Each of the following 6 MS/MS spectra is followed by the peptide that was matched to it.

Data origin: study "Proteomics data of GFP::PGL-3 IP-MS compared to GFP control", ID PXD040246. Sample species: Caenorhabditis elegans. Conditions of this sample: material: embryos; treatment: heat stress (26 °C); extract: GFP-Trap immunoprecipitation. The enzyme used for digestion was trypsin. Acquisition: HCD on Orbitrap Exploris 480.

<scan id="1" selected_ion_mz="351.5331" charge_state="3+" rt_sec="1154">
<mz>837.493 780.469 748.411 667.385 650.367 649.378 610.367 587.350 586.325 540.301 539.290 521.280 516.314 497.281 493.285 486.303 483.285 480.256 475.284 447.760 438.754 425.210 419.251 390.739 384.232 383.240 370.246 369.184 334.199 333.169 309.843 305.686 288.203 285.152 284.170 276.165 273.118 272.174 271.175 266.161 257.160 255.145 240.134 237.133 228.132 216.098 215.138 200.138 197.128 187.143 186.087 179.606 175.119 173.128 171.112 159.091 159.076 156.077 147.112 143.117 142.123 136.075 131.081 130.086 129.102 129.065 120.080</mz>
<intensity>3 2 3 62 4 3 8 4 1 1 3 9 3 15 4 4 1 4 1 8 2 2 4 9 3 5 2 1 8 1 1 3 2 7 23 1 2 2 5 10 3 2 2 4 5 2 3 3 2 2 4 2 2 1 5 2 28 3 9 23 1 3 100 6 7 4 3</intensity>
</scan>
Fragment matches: 147.112: y1 | 284.170: y2 | 383.240: y3 | 497.281: y4 | 610.367: y5 | 305.686: y5++ | 667.385: y6 | 334.199: y6++ | 780.469: y7 | 390.739: y7++ | 837.493: y8 | 419.251: y8++ | 447.760: y9++ | 483.285: y10++ | 159.076: b2 | 216.098: b3 | 273.118: b4 | 129.102: y1-H2O | 130.086: y1-NH3 | 266.161: y2-H2O | 480.256: y4-NH3 | 650.367: y6-NH3 | 425.210: b6-H2O | 131.081: a2 | 129.065: AG internal | 143.117: GI-CO internal | 171.112: GI internal | 186.087: AGG internal | 200.138: LN-CO internal | 228.132: LN internal | 237.133: VH internal
Plausible peptides:
  SAGGIGLNVHK: confident, 99%

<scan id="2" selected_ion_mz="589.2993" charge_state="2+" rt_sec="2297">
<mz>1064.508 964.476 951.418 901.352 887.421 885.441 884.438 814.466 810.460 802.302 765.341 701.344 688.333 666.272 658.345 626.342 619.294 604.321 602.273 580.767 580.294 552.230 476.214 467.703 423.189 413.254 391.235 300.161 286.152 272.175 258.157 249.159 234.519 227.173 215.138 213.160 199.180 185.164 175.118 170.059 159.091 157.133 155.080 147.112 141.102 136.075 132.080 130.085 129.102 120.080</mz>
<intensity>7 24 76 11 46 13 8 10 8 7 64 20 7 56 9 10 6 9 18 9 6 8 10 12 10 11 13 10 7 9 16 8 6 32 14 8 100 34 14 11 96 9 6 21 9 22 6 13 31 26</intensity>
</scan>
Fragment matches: 147.112: y1 | 423.189: y3 | 552.230: y4 | 666.272: y5 | 765.341: y6 | 951.418: y7 | 476.214: y7++ | 1064.508: y8 | 227.173: b2 | 413.254: b3 | 129.102: y1-H2O | 130.085: y1-NH3 | 602.273: y5-CH4SO | 701.344: y6-CH4SO | 887.421: y7-CH4SO | 467.703: y7-NH3++ | 884.438: b7-H2O | 199.180: a2 | 580.294: p-H2O++ | 258.157: WV-CO internal | 286.152: WV internal | 159.091: immonium W
Plausible peptides:
  LLWVNEM[+15.9949]EK: confident, 99%

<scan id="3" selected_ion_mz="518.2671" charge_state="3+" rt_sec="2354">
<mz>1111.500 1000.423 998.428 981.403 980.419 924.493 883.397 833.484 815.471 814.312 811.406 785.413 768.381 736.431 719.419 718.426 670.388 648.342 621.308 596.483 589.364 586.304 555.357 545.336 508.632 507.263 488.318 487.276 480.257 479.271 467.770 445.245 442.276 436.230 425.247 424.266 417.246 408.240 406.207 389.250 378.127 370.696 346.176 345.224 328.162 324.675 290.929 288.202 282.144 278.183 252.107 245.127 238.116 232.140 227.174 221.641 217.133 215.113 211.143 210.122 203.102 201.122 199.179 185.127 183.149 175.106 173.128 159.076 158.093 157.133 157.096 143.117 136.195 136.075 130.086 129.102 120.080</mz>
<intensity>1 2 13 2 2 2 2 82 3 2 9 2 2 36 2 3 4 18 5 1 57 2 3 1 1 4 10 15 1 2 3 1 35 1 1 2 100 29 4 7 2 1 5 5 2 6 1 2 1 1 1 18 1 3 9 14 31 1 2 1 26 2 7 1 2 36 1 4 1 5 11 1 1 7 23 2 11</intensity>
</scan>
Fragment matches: 232.140: y2 | 345.224: y3 | 442.276: y4 | 221.641: y4++ | 555.357: y5 | 278.183: y5++ | 670.388: y6 | 785.413: y7 | 185.127: b2 | 436.230: b4 | 507.263: b5 | 621.308: b6 | 768.381: b7 | 883.397: b8 | 998.428: b9 | 1111.500: b10 | 158.093: y1-NH3 | 215.113: y2-NH3 | 424.266: y4-H2O | 425.247: y4-NH3 | 282.144: b3-NH3 | 245.127: b5-H2O++ | 980.419: b9-H2O | 981.403: b9-NH3 | 157.133: a2 | 479.271: a5 | 120.080: immonium F
Plausible peptides:
  ALNHANFDDLPLGR: confident, 99%

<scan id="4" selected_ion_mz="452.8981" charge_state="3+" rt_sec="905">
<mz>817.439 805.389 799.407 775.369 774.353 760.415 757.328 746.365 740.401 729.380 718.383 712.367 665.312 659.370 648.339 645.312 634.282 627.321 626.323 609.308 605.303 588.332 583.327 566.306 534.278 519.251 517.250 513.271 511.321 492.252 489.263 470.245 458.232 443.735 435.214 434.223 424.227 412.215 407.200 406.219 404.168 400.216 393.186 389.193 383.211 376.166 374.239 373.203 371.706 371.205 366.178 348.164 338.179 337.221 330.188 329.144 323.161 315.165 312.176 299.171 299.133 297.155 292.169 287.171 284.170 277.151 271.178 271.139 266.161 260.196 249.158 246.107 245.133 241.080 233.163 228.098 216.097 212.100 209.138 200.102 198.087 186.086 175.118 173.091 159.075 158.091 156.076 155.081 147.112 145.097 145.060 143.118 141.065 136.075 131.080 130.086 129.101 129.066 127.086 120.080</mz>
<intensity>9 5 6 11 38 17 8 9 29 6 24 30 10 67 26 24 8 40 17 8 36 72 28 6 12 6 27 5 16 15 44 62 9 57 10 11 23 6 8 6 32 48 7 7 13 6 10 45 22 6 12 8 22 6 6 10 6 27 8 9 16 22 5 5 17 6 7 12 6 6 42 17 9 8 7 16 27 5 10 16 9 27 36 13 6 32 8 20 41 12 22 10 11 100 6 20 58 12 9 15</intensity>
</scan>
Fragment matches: 175.118: y1 | 312.176: y2 | 383.211: y3 | 470.245: y4 | 583.327: y5 | 292.169: y5++ | 712.367: y6 | 404.168: b3 | 517.250: b4 | 645.312: b5 | 323.161: b5++ | 774.353: b6 | 158.091: y1-NH3 | 566.306: y5-NH3 | 757.328: b6-NH3 | 435.214: b7-H2O++
Plausible peptides:
  RSC[+57.0215]LQEISAHR: confident, 99%

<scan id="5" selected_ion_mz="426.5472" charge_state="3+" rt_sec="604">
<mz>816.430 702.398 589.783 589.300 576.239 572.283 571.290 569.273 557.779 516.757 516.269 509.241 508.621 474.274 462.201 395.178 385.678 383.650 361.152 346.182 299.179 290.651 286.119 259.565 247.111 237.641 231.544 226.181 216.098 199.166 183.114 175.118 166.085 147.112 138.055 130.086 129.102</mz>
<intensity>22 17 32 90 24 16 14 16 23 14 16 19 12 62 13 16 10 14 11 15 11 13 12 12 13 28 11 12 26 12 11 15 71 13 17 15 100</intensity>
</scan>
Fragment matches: 147.112: y1 | 474.274: y4 | 237.641: y4++ | 589.300: y5 | 702.398: y6 | 816.430: y7 | 516.269: y9++ | 589.783: y10++ | 247.111: b2 | 361.152: b3 | 462.201: b4 | 576.239: b5 | 129.102: y1-H2O | 130.086: y1-NH3 | 571.290: y5-H2O | 572.283: y5-NH3 | 557.779: y10-CH4SO++ | 216.098: NT internal
Plausible peptides:
  VM[+15.9949]NTNIDGNRK: confident, 99%

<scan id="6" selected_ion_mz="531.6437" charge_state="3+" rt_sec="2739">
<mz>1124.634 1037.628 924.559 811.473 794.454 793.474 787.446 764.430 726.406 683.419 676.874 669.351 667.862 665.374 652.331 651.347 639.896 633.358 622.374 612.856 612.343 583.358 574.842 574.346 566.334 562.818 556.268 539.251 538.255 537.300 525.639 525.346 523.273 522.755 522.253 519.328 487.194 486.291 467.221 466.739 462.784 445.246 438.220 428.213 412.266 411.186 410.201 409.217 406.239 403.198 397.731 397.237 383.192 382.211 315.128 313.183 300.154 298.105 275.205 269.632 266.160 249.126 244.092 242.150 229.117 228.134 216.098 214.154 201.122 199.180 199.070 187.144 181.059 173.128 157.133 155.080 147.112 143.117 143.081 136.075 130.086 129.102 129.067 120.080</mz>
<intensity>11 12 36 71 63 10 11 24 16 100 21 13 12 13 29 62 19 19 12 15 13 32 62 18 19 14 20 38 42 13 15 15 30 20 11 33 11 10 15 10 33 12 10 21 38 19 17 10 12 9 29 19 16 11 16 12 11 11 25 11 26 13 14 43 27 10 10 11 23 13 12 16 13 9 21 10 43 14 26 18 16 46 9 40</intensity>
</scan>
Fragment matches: 147.112: y1 | 275.205: y2 | 412.266: y3 | 525.346: y4 | 683.419: y6 | 811.473: y7 | 406.239: y7++ | 924.559: y8 | 462.784: y8++ | 1037.628: y9 | 519.328: y9++ | 583.358: y10++ | 639.896: y11++ | 244.092: b2 | 315.128: b3 | 428.213: b4 | 556.268: b5 | 669.351: b6 | 129.102: y1-H2O | 130.086: y1-NH3 | 793.474: y7-H2O | 794.454: y7-NH3 | 397.237: y7-H2O++ | 397.731: y7-NH3++ | 574.346: y10-H2O++ | 574.842: y10-NH3++ | 298.105: b3-NH3 | 410.201: b4-H2O | 411.186: b4-NH3 | 538.255: b5-H2O | 539.251: b5-NH3 | 651.347: b6-H2O | 652.331: b6-NH3 | 764.430: b7-H2O | 216.098: a2 | 525.639: p-H2O+++ | 214.154: LQ-CO internal | 242.150: LQ internal | 266.160: HK internal | 300.154: DAL internal | 313.183: ALQ internal | 409.217: SAIH internal
Plausible peptides:
  QDALQLLQSAIHKK: confident, 99%